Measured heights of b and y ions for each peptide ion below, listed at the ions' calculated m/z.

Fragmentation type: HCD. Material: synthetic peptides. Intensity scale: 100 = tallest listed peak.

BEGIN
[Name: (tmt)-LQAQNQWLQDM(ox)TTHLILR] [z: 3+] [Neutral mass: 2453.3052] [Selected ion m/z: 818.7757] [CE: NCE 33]
peak_mz | Relative | assignment
175.119 | 30 | y1+
288.203 | 20 | y2+
343.254 | 10 | b1+
401.287 | 10 | y3+
471.313 | 20 | b2+
500.784 | 10 | y8++
514.371 | 20 | y4+
542.350 | 30 | b3+
558.298 | 10 | y9++
622.327 | 10 | y10++
651.430 | 20 | y5+
670.409 | 50 | b4+
678.869 | 20 | y11++
752.478 | 10 | y6+
784.451 | 30 | b5+
853.525 | 10 | y7+
912.510 | 100 | b6+
1000.561 | 10 | y8+
1098.589 | 20 | b7+
1115.588 | 20 | y9+
1211.673 | 10 | b8+
1243.646 | 20 | y10+
1356.730 | 20 | y11+
END

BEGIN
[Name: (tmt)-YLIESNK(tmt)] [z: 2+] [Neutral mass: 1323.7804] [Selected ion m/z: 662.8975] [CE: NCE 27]
peak_mz | Relative | assignment
376.276 | 24 | y1+
393.234 | 100 | b1+
490.319 | 20 | y2+
506.318 | 91 | b2+
577.351 | 77 | y3+
619.402 | 73 | b3+
706.393 | 87 | y4+
748.444 | 55 | b4+
819.477 | 72 | y5+
835.476 | 12 | b5+
932.561 | 67 | y6+
949.519 | 12 | b6+
END

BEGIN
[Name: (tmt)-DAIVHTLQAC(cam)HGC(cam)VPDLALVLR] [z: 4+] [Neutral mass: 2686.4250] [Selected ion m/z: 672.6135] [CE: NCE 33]
peak_mz | Relative | assignment
175.119 | 8 | y1+
288.203 | 4 | y2+
345.197 | 4 | b1+
383.226 | 25 | b5++
387.271 | 7 | y3+
416.234 | 4 | b2+
433.750 | 30 | b6++
448.782 | 21 | y8++
490.292 | 7 | b7++
492.592 | 5 | b11+++
500.355 | 11 | y4+
511.600 | 20 | b12+++
529.318 | 18 | b3+
554.322 | 9 | b8++
564.943 | 59 | b13+++
571.393 | 17 | y5+
589.840 | 9 | b9++
597.966 | 17 | b14+++
628.387 | 45 | b4+
669.856 | 12 | b10++
675.372 | 4 | y12++
684.477 | 22 | y6+
738.385 | 7 | b11++
755.387 | 3 | y13++
765.446 | 4 | b5+
766.896 | 7 | b12++
790.905 | 4 | y14++
799.504 | 13 | y7+
846.911 | 20 | b13++
854.935 | 4 | y15++
896.556 | 100 | y8+
911.477 | 13 | y16++
962.001 | 13 | y17++
995.625 | 9 | y9+
1002.485 | 5 | b16++
1155.655 | 5 | y10+
1212.677 | 9 | y11+
END

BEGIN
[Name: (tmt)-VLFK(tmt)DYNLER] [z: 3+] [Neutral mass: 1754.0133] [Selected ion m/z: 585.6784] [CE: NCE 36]
peak_mz | Relative | assignment
175.119 | 100 | y1+
304.162 | 4 | y2+
329.239 | 32 | b1+
417.246 | 4 | y3+
442.323 | 15 | b2+
473.828 | 14 | b4++
531.342 | 95 | b5++
583.822 | 4 | y7++
589.391 | 5 | b3+
612.873 | 16 | b6++
657.356 | 11 | y8++
669.895 | 55 | b7++
694.352 | 44 | y5+
713.898 | 26 | y9++
726.437 | 16 | b8++
790.958 | 31 | b9++
809.379 | 5 | y6+
1166.637 | 1 | y7+
1426.789 | 3 | y9+
END